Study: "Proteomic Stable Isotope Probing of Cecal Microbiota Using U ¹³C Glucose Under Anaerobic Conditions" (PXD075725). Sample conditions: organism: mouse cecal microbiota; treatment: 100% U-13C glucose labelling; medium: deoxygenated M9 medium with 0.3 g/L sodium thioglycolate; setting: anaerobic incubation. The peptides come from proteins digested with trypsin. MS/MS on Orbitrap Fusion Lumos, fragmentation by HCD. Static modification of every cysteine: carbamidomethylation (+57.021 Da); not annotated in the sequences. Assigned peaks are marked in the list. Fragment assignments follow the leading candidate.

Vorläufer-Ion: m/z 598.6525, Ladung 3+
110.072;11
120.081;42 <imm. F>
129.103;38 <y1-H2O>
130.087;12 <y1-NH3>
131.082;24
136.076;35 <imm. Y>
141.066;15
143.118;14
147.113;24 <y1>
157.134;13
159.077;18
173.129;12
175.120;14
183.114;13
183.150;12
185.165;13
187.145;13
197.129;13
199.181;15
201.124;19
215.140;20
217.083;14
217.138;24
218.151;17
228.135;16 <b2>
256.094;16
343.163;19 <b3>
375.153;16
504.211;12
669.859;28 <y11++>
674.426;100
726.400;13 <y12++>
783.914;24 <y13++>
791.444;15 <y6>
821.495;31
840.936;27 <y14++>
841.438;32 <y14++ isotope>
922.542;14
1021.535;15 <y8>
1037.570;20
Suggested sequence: INDLGFIETPYREVK
Chance of being right: 99%
Formula: C82H128N20O25
Monoisotopic mass: 1792.9359 Da
Mass error: -0.2 ppm
Backbone bonds with an ion: 7 of 14
Probably mixed in: GTDTFPIFVAK (2+, m/z 598.32): 159.08 (b2) | 218.15 (y2) | 375.15 (b4) | 674.43 (y6) | 821.50 (y7) | 922.54 (y8) | 1037.57 (y9)